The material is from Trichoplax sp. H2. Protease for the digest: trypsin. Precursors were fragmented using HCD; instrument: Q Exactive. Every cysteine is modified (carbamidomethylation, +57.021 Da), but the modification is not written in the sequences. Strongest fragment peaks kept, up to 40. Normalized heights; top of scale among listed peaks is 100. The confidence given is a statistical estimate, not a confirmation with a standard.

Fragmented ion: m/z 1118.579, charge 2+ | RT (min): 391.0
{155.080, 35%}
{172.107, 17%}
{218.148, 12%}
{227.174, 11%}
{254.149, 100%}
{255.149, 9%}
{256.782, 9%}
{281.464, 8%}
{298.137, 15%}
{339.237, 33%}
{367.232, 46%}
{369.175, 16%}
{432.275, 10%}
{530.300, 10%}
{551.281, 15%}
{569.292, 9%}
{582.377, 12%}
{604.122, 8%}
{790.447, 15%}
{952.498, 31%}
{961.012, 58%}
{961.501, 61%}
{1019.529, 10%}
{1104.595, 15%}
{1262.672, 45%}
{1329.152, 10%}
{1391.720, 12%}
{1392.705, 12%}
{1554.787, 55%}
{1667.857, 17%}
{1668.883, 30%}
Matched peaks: 218.15 y2 +AK; 432.28 y4 +TI; 790.45 y7 +MLN; 1104.60 y10 +SNI; 1262.67 y12 +GT; 1391.72 y13 +E; 1554.79 y14 +Y; 1667.86 y15 +I; 961.01 y18²⁺ +PGV; 569.29 b6; 952.50 y18-NH3²⁺; 298.14 b3-H2O; 551.28 b6-H2O; 155.08 int PG; 254.15 int PGV; 367.23 int IPGV; 530.30 int PGVIY
Interpretation: DSIPGVIYEGTSNIMLNTIAK (good, 90%)
PTMs: none; Chemical formula: C98H162N24O33S; Monoisotopic mass: 2235.1457 Da; Intensity explained: 67%; Cleavages seen: 9 of 20; From protein: Short/branched chain specific acyl-CoA dehydrogenase, mitochondrial (TRIADDRAFT_19851, B3RK82); Measured neutral mass: 2235.143 Da